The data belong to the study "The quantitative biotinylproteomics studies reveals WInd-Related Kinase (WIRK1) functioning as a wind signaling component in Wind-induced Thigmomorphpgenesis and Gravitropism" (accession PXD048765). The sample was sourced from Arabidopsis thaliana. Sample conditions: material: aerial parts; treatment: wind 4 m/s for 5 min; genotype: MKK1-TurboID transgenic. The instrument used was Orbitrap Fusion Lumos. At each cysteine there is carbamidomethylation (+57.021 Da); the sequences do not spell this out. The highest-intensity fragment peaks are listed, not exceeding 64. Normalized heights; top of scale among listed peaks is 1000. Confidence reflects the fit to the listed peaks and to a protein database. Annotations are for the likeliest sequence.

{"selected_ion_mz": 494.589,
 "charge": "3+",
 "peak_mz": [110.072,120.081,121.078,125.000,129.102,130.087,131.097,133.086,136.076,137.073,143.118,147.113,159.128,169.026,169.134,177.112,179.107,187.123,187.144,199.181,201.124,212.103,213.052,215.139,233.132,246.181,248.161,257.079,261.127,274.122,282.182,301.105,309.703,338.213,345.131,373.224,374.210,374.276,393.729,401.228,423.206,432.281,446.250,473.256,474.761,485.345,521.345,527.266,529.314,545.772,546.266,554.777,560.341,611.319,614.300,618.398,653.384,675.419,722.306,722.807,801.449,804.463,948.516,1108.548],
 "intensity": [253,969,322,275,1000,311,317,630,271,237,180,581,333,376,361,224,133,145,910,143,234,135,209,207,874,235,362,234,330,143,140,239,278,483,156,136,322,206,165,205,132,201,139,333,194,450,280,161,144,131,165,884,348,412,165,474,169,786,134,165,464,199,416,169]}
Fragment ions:
mz,ion
120.08,immonium F
129.10,y1-H2O
130.09,y1-NH3
147.11,y1
233.13,a2
246.18,y2
261.13,b2
274.12,internal-IC
309.70,y5 2+
338.21,y6 2+
373.22,internal-PFK
374.21,b3
374.28,y3
393.73,y7-H2O 2+
446.25,y8 2+
473.26,p-CH4SO 3+
474.76,y9 2+
521.35,y4
527.27,b5-CH4SO
545.77,y10-H2O 2+
546.27,y10-NH3 2+
554.78,y10 2+
611.32,y11 2+
614.30,b6-CH4SO
618.40,y5
675.42,y6
804.46,y7
948.52,y9
1108.55,y10
First choice: M(ox)LICGSEGPFKVK
Certainty: secure
Close rivals: none found
Modifications: oxidation on M1
Measured neutral mass: 1480.745 Da
Order not shown by the fragments: M1-L2